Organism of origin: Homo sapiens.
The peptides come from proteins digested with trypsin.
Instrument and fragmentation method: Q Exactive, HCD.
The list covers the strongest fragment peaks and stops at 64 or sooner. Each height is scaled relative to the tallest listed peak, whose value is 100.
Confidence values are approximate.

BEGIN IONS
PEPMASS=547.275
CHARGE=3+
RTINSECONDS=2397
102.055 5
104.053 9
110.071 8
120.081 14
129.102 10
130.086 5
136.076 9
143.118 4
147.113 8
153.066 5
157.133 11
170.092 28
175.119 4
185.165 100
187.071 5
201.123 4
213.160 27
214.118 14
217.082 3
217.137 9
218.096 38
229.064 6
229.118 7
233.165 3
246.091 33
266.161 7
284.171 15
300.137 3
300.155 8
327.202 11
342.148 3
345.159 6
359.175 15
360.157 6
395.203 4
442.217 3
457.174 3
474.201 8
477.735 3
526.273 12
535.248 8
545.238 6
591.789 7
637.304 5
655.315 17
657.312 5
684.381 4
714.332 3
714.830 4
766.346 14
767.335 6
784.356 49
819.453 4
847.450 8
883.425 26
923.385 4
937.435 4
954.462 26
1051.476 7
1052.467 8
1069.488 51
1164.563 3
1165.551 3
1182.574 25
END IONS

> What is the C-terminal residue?
Lysine, symbol K.

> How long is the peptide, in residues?
The peptide is 14 residues long.

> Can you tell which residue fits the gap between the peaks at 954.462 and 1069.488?
gap=115.026; residue=aspartate (D); residue mass=115.027

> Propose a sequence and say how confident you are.
LVNMLDAVQ(deam)ENQHK
Confidence in the match: 99%

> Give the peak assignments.
102.055 [E immonium], 104.053 [M immonium], 110.071 [H immonium], 129.102 [y1-H2O+], 130.086 [y1-NH3+], 147.113 [y1+], 185.165 [a2+], 187.071 [int DA], 201.123 [int LD-CO], 213.160 [b2+], 214.118 [int VN], 218.096 [int NM-CO], 229.118 [int LD], 246.091 [int NM], 266.161 [y2-H2O+], 284.171 [y2+], 300.155 [int LDA], 327.202 [b3+], 345.159 [int VNM], 359.175 [int NML], 360.157 [int MLD], 395.203 [y3-NH3+], 442.217 [y7++], 474.201 [int NMLD], 477.735 [y8++], 526.273 [y4+], 535.248 [y9++], 591.789 [y10++], 637.304 [y5-H2O+], 655.315 [y5+], 657.312 [y11++], 714.332 [y12++], 714.830 [y12++ 13C], 766.346 [y6-H2O+], 767.335 [y6-NH3+], 784.356 [y6+], 883.425 [y7+], 937.435 [y8-NH3+], 954.462 [y8+], 1051.476 [y9-H2O+], 1052.467 [y9-NH3+], 1069.488 [y9+], 1164.563 [y10-H2O+], 1165.551 [y10-NH3+], 1182.574 [y10+]

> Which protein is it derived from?
Caveolae-associated protein 2 (CAVIN2, O95810), residues 65 to 78.

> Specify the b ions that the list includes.
b2 and b3.

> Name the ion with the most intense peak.
mz=185.165; ion=a2+; description=the first 2 residues (LV), charge 1+, minus CO